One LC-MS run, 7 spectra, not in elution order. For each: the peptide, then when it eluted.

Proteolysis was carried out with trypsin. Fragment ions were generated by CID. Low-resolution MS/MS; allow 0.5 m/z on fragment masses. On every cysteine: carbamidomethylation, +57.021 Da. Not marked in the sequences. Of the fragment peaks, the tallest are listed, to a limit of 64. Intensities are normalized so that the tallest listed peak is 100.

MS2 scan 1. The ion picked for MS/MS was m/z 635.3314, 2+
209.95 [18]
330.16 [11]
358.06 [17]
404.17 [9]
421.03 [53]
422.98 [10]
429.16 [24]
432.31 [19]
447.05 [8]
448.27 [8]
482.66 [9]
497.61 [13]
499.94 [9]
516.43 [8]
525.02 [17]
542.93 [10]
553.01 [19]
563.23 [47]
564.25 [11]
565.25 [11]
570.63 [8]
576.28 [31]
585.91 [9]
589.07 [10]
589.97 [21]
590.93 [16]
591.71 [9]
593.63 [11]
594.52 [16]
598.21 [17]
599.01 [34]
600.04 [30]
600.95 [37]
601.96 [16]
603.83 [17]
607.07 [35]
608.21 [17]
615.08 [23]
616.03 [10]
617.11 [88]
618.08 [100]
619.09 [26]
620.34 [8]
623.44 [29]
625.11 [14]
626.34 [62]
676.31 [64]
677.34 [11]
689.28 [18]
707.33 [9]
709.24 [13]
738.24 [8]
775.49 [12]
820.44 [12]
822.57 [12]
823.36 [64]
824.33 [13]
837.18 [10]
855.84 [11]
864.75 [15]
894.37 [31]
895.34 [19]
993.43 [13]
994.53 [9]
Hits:
1. EFVAFLMDGLK: 0.99
Peak labels:
209.95 [18] ?
330.16 [11] ?
358.06 [17] b3-18
404.17 [9] ?
421.03 [53] ?
422.98 [10] ?
429.16 [24] b4-18
432.31 [19] y4
447.05 [8] b4
448.27 [8] ?
482.66 [9] ?
497.61 [13] ?
499.94 [9] ?
516.43 [8] ?
525.02 [17] ?
542.93 [10] ?
553.01 [19] ?
563.23 [47] y5
564.25 [11] y5 iso1
565.25 [11] ?
570.63 [8] ?
576.28 [31] b5-18
585.91 [9] ?
589.07 [10] ?
589.97 [21] ?
590.93 [16] ?
591.71 [9] ?
593.63 [11] ?
594.52 [16] ?
598.21 [17] ?
599.01 [34] ?
600.04 [30] ?
600.95 [37] ?
601.96 [16] ?
603.83 [17] ?
607.07 [35] ?
608.21 [17] ?
615.08 [23] ?
616.03 [10] ?
617.11 [88] ?
618.08 [100] ?
619.09 [26] ?
620.34 [8] ?
623.44 [29] ?
625.11 [14] ?
626.34 [62] prec-18^2+
676.31 [64] y6
677.34 [11] y6 iso1
689.28 [18] b6-18
707.33 [9] b6
709.24 [13] ?
738.24 [8] ?
775.49 [12] ?
820.44 [12] b7-18
822.57 [12] ?
823.36 [64] y7
824.33 [13] y7 iso1
837.18 [10] ?
855.84 [11] ?
864.75 [15] ?
894.37 [31] y8
895.34 [19] y8 iso1
993.43 [13] y9
994.53 [9] y9 iso1
Retention time: 79.2 min

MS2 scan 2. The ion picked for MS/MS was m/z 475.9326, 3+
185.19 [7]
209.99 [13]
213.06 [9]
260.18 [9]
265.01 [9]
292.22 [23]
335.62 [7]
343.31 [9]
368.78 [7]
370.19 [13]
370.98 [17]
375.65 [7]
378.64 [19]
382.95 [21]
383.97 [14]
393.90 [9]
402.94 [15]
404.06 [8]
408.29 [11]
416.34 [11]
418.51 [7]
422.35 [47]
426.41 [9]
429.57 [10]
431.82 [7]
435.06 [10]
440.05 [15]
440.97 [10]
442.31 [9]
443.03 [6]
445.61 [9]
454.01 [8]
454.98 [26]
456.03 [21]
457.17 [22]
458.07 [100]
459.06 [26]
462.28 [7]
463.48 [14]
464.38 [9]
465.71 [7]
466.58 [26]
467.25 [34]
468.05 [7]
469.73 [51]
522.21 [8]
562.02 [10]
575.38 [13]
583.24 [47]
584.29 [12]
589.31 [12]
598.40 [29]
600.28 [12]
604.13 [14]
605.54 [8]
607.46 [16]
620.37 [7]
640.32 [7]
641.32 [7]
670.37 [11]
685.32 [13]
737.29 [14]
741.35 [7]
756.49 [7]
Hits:
1. LVETIEASPPEIK: 0.99
Peak labels:
185.19 [7] a2
209.99 [13] ?
213.06 [9] b2
260.18 [9] y2
265.01 [9] ?
292.22 [23] ?
335.62 [7] y6^2+
343.31 [9] b6^2+
368.78 [7] ?
370.19 [13] ?
370.98 [17] ?
375.65 [7] ?
378.64 [19] b7^2+
382.95 [21] ?
383.97 [14] ?
393.90 [9] ?
402.94 [15] ?
404.06 [8] ?
408.29 [11] ?
416.34 [11] ?
418.51 [7] ?
422.35 [47] b8^2+
426.41 [9] ?
429.57 [10] ?
431.82 [7] ?
435.06 [10] ?
440.05 [15] ?
440.97 [10] ?
442.31 [9] ?
443.03 [6] ?
445.61 [9] ?
454.01 [8] ?
454.98 [26] ?
456.03 [21] ?
457.17 [22] ?
458.07 [100] ?
459.06 [26] ?
462.28 [7] ?
463.48 [14] ?
464.38 [9] ?
465.71 [7] ?
466.58 [26] ?
467.25 [34] ?
468.05 [7] ?
469.73 [51] ?
522.21 [8] ?
562.02 [10] ?
575.38 [13] ?
583.24 [47] y5
584.29 [12] y5 iso1
589.31 [12] ?
598.40 [29] ?
600.28 [12] ?
604.13 [14] ?
605.54 [8] ?
607.46 [16] y11^2+
620.37 [7] ?
640.32 [7] b12^2+
641.32 [7] ?
670.37 [11] y6
685.32 [13] b6
737.29 [14] ?
741.35 [7] y7
756.49 [7] b7
Retention time: 49.1 min

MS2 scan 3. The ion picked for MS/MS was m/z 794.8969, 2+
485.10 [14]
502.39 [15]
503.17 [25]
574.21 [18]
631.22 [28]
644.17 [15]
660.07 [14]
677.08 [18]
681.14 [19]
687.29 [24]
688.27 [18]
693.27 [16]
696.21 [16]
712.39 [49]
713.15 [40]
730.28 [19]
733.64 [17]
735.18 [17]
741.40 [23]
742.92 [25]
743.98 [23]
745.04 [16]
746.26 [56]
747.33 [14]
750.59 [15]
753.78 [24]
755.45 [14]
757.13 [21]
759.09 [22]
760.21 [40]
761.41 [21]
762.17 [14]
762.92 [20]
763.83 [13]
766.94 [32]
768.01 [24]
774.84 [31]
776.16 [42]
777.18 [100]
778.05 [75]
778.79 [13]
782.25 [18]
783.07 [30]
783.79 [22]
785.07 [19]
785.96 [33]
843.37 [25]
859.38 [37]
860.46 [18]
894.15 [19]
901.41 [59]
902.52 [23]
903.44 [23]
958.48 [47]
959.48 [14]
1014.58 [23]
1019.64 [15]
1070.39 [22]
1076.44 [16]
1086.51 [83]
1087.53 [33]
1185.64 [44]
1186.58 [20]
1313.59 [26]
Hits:
1. CDGAVQVLDELLEK: 0.99
Peak labels:
485.10 [14] b5-18
502.39 [15] y4
503.17 [25] b5
574.21 [18] ?
631.22 [28] b6 or y5
644.17 [15] ?
660.07 [14] ?
677.08 [18] ?
681.14 [19] ?
687.29 [24] ?
688.27 [18] ?
693.27 [16] ?
696.21 [16] ?
712.39 [49] ?
713.15 [40] ?
730.28 [19] b7
733.64 [17] ?
735.18 [17] ?
741.40 [23] ?
742.92 [25] ?
743.98 [23] ?
745.04 [16] ?
746.26 [56] y6
747.33 [14] y6 iso1
750.59 [15] ?
753.78 [24] ?
755.45 [14] ?
757.13 [21] ?
759.09 [22] ?
760.21 [40] ?
761.41 [21] ?
762.17 [14] ?
762.92 [20] ?
763.83 [13] ?
766.94 [32] ?
768.01 [24] ?
774.84 [31] ?
776.16 [42] ?
777.18 [100] ?
778.05 [75] ?
778.79 [13] ?
782.25 [18] ?
783.07 [30] ?
783.79 [22] ?
785.07 [19] ?
785.96 [33] prec-18^2+
843.37 [25] b8
859.38 [37] y7
860.46 [18] y7 iso1
894.15 [19] ?
901.41 [59] ?
902.52 [23] ?
903.44 [23] ?
958.48 [47] y8
959.48 [14] y8 iso1
1014.58 [23] ?
1019.64 [15] ?
1070.39 [22] b10-17
1076.44 [16] ?
1086.51 [83] y9
1087.53 [33] y9 iso1
1185.64 [44] y10
1186.58 [20] y10 iso1
1313.59 [26] b12 or y12
Retention time: 81.2 min

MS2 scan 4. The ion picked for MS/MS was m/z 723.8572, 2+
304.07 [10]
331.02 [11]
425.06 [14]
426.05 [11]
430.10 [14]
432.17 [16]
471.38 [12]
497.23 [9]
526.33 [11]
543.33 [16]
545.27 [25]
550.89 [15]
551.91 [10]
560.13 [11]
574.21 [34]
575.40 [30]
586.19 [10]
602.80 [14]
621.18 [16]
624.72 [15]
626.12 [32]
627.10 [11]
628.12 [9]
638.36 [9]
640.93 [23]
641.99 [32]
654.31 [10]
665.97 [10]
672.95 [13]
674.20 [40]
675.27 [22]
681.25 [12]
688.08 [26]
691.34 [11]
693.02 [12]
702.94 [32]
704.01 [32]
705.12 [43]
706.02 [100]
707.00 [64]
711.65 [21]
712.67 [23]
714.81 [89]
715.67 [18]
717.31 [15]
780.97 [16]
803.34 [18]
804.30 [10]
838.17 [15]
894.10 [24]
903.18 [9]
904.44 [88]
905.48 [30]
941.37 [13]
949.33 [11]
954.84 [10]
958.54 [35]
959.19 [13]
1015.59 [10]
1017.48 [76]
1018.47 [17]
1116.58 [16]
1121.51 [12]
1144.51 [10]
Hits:
1. TNDVLTEEIQER: 0.99
Peak labels:
304.07 [10] y2
331.02 [11] b3
425.06 [14] ?
426.05 [11] ?
430.10 [14] b4
432.17 [16] y3
471.38 [12] ?
497.23 [9] ?
526.33 [11] ?
543.33 [16] b5
545.27 [25] y4
550.89 [15] ?
551.91 [10] ?
560.13 [11] ?
574.21 [34] ?
575.40 [30] ?
586.19 [10] ?
602.80 [14] ?
621.18 [16] ?
624.72 [15] ?
626.12 [32] ?
627.10 [11] ?
628.12 [9] ?
638.36 [9] ?
640.93 [23] ?
641.99 [32] ?
654.31 [10] ?
665.97 [10] ?
672.95 [13] ?
674.20 [40] y5
675.27 [22] y5 iso1
681.25 [12] ?
688.08 [26] ?
691.34 [11] ?
693.02 [12] ?
702.94 [32] ?
704.01 [32] ?
705.12 [43] ?
706.02 [100] ?
707.00 [64] ?
711.65 [21] ?
712.67 [23] ?
714.81 [89] prec-18^2+
715.67 [18] ?
717.31 [15] ?
780.97 [16] ?
803.34 [18] y6
804.30 [10] y6 iso1
838.17 [15] ?
894.10 [24] ?
903.18 [9] ?
904.44 [88] y7
905.48 [30] y7 iso1
941.37 [13] ?
949.33 [11] ?
954.84 [10] ?
958.54 [35] ?
959.19 [13] ?
1015.59 [10] b9
1017.48 [76] y8
1018.47 [17] y8 iso1
1116.58 [16] y9
1121.51 [12] ?
1144.51 [10] ?
Retention time: 46.3 min

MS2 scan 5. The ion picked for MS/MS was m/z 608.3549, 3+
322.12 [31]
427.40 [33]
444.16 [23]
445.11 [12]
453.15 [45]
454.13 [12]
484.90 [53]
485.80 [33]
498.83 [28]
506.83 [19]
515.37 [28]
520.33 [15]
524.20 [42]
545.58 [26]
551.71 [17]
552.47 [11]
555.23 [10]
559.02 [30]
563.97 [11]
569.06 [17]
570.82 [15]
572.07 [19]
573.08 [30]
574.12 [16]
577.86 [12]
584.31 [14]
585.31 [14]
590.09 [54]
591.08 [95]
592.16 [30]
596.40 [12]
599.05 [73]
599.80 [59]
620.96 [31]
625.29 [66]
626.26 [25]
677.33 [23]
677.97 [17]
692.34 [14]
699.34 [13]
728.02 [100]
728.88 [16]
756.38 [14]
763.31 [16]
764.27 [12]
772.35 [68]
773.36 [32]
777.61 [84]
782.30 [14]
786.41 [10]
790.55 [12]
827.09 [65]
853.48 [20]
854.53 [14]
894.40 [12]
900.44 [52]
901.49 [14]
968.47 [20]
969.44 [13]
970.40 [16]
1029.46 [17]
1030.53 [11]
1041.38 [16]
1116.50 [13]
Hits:
1. VAVVTINRPDALNALTR: 0.99
Peak labels:
322.12 [31] ?
427.40 [33] b8^2+
444.16 [23] ?
445.11 [12] ?
453.15 [45] ?
454.13 [12] ?
484.90 [53] ?
485.80 [33] ?
498.83 [28] ?
506.83 [19] ?
515.37 [28] ?
520.33 [15] ?
524.20 [42] ?
545.58 [26] ?
551.71 [17] ?
552.47 [11] ?
555.23 [10] ?
559.02 [30] ?
563.97 [11] y10^2+
569.06 [17] b11^2+
570.82 [15] ?
572.07 [19] ?
573.08 [30] ?
574.12 [16] ?
577.86 [12] ?
584.31 [14] ?
585.31 [14] ?
590.09 [54] ?
591.08 [95] ?
592.16 [30] ?
596.40 [12] ?
599.05 [73] ?
599.80 [59] ?
620.96 [31] y11^2+
625.29 [66] b12^2+
626.26 [25] ?
677.33 [23] y12^2+
677.97 [17] ?
692.34 [14] ?
699.34 [13] ?
728.02 [100] y13^2+
728.88 [16] ?
756.38 [14] ?
763.31 [16] ?
764.27 [12] ?
772.35 [68] ?
773.36 [32] ?
777.61 [84] y14^2+
782.30 [14] ?
786.41 [10] ?
790.55 [12] ?
827.09 [65] y15^2+
853.48 [20] b8
854.53 [14] b8 iso1
894.40 [12] ?
900.44 [52] ?
901.49 [14] ?
968.47 [20] ?
969.44 [13] ?
970.40 [16] y9
1029.46 [17] ?
1030.53 [11] ?
1041.38 [16] ?
1116.50 [13] ?
Retention time: 55.6 min

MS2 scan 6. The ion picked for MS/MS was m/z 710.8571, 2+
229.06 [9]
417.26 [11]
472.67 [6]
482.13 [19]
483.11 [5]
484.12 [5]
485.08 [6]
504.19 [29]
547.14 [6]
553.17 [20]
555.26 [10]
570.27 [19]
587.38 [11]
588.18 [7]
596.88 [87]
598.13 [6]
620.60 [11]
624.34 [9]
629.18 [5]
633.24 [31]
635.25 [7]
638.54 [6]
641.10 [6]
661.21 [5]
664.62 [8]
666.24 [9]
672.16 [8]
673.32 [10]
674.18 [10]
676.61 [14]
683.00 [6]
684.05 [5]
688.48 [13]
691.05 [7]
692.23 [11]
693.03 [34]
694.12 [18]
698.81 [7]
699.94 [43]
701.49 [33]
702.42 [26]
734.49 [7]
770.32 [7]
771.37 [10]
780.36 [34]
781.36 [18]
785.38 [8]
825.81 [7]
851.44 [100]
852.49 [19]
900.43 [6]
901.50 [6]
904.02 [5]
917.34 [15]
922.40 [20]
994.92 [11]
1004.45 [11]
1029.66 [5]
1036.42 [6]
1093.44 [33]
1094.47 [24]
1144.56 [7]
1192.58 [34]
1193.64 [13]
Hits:
1. VEVGNAAFESLER: 0.99
Peak labels:
229.06 [9] b2
417.26 [11] y3
472.67 [6] ?
482.13 [19] b5-17
483.11 [5] b5-17 iso1
484.12 [5] ?
485.08 [6] ?
504.19 [29] y4
547.14 [6] y10^2+
553.17 [20] b6-17
555.26 [10] ?
570.27 [19] b6
587.38 [11] ?
588.18 [7] ?
596.88 [87] y11^2+
598.13 [6] ?
620.60 [11] ?
624.34 [9] b7-17
629.18 [5] ?
633.24 [31] y5
635.25 [7] ?
638.54 [6] ?
641.10 [6] ?
661.21 [5] y12^2+
664.62 [8] ?
666.24 [9] ?
672.16 [8] ?
673.32 [10] ?
674.18 [10] ?
676.61 [14] ?
683.00 [6] ?
684.05 [5] ?
688.48 [13] ?
691.05 [7] ?
692.23 [11] ?
693.03 [34] ?
694.12 [18] ?
698.81 [7] ?
699.94 [43] ?
701.49 [33] prec-18^2+
702.42 [26] ?
734.49 [7] ?
770.32 [7] b8-18
771.37 [10] b8-17
780.36 [34] y6
781.36 [18] y6 iso1
785.38 [8] ?
825.81 [7] ?
851.44 [100] y7
852.49 [19] y7 iso1
900.43 [6] b9-17
901.50 [6] ?
904.02 [5] ?
917.34 [15] b9
922.40 [20] y8
994.92 [11] ?
1004.45 [11] b10
1029.66 [5] ?
1036.42 [6] y9
1093.44 [33] y10
1094.47 [24] y10 iso1
1144.56 [7] ?
1192.58 [34] y11
1193.64 [13] y11 iso1
Retention time: 52.9 min

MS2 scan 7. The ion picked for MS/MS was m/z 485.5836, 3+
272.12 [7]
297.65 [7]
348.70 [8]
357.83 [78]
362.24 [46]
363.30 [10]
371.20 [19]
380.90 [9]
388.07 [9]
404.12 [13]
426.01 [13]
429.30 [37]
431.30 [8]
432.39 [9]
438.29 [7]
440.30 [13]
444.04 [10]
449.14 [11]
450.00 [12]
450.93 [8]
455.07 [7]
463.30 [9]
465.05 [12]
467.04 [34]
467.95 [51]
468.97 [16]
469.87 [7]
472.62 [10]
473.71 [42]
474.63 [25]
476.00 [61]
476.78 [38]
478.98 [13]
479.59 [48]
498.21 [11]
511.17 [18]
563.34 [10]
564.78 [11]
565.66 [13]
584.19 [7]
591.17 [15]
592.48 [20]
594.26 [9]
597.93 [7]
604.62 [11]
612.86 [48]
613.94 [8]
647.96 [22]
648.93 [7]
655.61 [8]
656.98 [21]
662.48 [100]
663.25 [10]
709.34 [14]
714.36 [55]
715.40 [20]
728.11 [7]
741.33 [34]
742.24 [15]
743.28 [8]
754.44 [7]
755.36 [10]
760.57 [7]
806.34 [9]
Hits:
1. AAEPAATEPLKDEL: 0.99
Peak labels:
272.12 [7] b3
297.65 [7] b7-18^2+
348.70 [8] ?
357.83 [78] y6^2+
362.24 [46] b8-18^2+
363.30 [10] ?
371.20 [19] b8^2+
380.90 [9] ?
388.07 [9] ?
404.12 [13] ?
426.01 [13] ?
429.30 [37] ?
431.30 [8] ?
432.39 [9] ?
438.29 [7] ?
440.30 [13] b5
444.04 [10] ?
449.14 [11] ?
450.00 [12] ?
450.93 [8] ?
455.07 [7] ?
463.30 [9] ?
465.05 [12] ?
467.04 [34] ?
467.95 [51] ?
468.97 [16] ?
469.87 [7] ?
472.62 [10] y8^2+
473.71 [42] ?
474.63 [25] ?
476.00 [61] b10^2+
476.78 [38] ?
478.98 [13] ?
479.59 [48] prec-18^3+
498.21 [11] ?
511.17 [18] b6
563.34 [10] ?
564.78 [11] ?
565.66 [13] ?
584.19 [7] ?
591.17 [15] ?
592.48 [20] y11^2+
594.26 [9] ?
597.93 [7] b12^2+
604.62 [11] ?
612.86 [48] ?
613.94 [8] ?
647.96 [22] ?
648.93 [7] ?
655.61 [8] ?
656.98 [21] y12^2+
662.48 [100] b13^2+
663.25 [10] ?
709.34 [14] ?
714.36 [55] y6
715.40 [20] y6 iso1
728.11 [7] ?
741.33 [34] b8
742.24 [15] b8 iso1
743.28 [8] ?
754.44 [7] ?
755.36 [10] ?
760.57 [7] ?
806.34 [9] ?
Retention time: 46.6 min